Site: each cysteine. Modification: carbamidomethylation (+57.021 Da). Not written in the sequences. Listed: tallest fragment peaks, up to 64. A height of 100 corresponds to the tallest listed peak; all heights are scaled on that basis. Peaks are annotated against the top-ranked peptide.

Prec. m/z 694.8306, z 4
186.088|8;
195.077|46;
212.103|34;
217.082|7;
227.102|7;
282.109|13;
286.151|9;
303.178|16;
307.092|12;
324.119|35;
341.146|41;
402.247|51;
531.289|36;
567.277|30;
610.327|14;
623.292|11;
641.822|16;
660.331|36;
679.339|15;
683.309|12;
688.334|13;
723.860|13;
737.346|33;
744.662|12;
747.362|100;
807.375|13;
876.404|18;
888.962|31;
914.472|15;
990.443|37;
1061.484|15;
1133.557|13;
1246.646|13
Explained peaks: 186.088 is int(AN) | 195.077 is b2-NH3+ | 212.103 is b2+ | 217.082 is int(ES) | 227.102 is int(PE) | 286.151 is y2-NH3+ | 303.178 is y2+ | 324.119 is b3-NH3+ | 341.146 is b3+ | 402.247 is y3+ | 531.289 is y4+ | 660.331 is y5+ | 737.346 is b13++ | 747.362 is y6+ | 876.404 is y7+ | 990.443 is y8+ | 1061.484 is y9+
Best candidate: NPEPPPPRSHYSNIEANESEEVRQ, probability 0.99
Chemical formula: C117H178N36O43 | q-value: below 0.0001 | Protein match: Calpain small subunit 1 (Capns1, O88456) | Residues whose order the peaks leave open: N1-P2, P4-N13, I14-E15, R23-Q24

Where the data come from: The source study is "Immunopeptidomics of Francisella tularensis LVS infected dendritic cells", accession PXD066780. The analysis was done without digesting the sample with a protease. Instrument = Q Exactive.